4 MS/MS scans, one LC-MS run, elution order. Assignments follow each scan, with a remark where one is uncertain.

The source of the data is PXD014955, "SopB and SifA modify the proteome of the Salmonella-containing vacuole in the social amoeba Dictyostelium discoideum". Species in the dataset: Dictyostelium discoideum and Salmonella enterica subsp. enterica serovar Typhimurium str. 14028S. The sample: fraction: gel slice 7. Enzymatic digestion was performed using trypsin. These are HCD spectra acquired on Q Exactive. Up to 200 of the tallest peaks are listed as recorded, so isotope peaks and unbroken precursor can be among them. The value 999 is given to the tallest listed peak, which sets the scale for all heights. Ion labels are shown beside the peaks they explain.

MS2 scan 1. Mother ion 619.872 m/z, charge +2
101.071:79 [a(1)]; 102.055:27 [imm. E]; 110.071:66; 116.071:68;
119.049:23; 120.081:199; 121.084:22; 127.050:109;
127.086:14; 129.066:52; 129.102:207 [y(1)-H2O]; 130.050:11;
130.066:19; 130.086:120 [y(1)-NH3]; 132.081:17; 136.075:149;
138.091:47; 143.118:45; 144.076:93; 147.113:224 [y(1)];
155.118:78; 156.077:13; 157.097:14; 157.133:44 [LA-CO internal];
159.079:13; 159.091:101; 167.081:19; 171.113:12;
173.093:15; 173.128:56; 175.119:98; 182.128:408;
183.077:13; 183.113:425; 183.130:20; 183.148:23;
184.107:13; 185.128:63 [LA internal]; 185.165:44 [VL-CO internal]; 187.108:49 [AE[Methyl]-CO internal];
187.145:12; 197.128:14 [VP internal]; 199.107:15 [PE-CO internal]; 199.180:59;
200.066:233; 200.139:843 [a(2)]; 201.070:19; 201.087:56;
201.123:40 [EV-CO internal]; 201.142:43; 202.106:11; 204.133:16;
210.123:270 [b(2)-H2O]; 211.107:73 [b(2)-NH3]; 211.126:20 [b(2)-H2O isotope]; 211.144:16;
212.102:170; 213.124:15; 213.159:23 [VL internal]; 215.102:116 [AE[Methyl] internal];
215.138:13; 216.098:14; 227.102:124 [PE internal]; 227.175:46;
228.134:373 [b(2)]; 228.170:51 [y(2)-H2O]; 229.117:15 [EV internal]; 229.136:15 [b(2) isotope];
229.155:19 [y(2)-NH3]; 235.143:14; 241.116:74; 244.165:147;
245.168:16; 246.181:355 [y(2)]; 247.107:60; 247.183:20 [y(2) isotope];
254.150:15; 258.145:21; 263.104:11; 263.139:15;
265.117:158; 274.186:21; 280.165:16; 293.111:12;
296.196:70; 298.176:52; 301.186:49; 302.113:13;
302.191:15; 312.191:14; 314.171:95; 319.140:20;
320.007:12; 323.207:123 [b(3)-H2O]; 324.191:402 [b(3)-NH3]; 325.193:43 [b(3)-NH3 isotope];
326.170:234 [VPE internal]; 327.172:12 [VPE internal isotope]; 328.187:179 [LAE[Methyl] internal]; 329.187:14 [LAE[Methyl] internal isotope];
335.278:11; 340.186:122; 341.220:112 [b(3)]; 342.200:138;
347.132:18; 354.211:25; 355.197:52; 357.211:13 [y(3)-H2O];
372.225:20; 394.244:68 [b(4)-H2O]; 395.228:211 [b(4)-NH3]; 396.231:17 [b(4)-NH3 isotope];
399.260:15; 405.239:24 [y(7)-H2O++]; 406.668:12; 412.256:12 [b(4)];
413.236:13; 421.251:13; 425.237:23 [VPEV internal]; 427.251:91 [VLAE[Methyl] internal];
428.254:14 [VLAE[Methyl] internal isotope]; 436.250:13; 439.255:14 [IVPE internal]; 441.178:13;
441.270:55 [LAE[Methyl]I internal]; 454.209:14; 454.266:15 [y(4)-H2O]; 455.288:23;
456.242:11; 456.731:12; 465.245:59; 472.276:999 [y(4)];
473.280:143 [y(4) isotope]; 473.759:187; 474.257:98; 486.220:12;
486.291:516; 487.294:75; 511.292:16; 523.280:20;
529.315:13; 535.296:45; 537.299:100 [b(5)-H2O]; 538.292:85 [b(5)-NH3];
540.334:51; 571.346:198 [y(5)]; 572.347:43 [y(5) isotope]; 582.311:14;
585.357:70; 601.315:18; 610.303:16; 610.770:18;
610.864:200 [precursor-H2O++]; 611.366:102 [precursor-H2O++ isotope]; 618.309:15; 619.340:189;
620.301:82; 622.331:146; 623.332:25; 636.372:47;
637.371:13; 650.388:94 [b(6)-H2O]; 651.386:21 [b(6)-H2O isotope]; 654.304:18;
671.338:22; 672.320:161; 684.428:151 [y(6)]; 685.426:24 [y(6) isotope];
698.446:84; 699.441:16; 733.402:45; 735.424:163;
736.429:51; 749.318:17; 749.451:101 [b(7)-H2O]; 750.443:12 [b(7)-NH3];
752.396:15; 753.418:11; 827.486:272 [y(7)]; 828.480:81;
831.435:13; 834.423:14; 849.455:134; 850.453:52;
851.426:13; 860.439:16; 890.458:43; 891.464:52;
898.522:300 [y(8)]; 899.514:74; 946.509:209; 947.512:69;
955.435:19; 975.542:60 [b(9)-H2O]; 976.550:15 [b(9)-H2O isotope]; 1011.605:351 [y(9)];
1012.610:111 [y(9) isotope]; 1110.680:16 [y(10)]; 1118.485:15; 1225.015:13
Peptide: QVLAE[Methyl]IVPEVK 0.90
Mods: methylation on E5
Observed mass: 1237.729 Da

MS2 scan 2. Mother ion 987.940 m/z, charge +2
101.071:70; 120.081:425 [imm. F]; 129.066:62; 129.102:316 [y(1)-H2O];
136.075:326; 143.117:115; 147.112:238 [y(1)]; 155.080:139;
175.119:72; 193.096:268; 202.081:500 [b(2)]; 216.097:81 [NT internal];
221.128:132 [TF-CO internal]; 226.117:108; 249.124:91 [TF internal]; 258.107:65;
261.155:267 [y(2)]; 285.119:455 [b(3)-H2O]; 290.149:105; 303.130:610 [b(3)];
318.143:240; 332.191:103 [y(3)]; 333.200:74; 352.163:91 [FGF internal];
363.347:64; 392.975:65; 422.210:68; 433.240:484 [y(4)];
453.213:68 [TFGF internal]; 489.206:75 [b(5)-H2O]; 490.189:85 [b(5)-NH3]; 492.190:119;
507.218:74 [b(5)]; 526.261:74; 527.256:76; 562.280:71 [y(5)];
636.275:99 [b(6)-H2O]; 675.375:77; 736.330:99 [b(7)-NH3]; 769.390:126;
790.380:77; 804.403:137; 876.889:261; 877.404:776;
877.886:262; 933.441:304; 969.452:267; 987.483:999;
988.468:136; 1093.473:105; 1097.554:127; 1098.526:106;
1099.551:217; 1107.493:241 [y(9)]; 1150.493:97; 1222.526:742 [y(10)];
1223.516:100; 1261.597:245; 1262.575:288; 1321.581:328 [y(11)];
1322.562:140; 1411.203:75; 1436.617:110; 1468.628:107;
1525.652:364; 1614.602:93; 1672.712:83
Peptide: SNTFGFVDME[Carbamidomethyl]DLETANK 0.55; or SNTFGFVDMED[Carbamidomethyl]LETANK 0.10; or SNTFGFVDM[Carbamidomethyl]EDLETANK 0.10
Same sequence; the site is what is uncertain.
Observed mass: 1973.865 Da

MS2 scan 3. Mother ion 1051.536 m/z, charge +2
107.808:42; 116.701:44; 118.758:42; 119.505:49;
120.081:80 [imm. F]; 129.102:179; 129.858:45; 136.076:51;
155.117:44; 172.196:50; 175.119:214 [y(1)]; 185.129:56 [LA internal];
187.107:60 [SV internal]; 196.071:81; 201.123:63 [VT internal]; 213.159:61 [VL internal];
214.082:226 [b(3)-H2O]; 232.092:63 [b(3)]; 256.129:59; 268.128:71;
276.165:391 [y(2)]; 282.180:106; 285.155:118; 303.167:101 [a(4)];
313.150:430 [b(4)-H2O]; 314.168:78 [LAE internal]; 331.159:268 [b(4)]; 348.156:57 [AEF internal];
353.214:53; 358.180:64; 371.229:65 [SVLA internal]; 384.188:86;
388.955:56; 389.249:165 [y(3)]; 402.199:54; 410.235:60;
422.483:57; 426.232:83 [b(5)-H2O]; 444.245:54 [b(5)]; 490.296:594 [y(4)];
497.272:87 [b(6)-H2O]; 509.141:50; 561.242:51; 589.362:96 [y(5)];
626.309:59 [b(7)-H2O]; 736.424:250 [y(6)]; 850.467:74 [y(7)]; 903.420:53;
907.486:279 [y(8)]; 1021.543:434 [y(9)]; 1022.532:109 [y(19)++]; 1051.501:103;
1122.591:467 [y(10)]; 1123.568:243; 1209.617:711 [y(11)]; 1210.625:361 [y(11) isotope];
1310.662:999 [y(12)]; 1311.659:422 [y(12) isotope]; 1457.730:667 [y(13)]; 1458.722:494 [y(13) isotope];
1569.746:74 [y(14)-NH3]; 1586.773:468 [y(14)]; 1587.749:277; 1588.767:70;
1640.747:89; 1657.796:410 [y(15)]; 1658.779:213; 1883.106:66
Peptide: GSSVLAEFTSTNGNFVTITR selected as M+1 0.99
Mods: none
Observed mass: 2101.057 Da (M+1 peak)

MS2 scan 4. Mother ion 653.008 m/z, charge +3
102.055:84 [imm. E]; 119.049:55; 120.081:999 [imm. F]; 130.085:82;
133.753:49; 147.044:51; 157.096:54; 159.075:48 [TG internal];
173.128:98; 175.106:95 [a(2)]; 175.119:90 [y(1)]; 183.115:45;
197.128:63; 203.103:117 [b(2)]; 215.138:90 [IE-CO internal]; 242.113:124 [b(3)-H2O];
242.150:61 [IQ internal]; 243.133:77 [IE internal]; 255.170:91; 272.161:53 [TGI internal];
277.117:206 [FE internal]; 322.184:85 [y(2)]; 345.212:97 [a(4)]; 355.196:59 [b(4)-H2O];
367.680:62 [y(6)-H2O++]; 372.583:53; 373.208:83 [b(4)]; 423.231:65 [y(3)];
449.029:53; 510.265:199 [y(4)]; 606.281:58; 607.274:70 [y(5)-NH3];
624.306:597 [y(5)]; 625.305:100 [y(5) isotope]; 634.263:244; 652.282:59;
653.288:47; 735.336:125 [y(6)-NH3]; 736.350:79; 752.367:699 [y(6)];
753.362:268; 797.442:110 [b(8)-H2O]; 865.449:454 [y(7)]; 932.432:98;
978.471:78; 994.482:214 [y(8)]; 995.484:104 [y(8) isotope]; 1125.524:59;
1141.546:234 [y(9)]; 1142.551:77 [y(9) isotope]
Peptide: TTGIIETVFEIQNSTFR selected as M+1 0.99
Mods: none
Observed mass: 1956.002 Da (M+1 peak)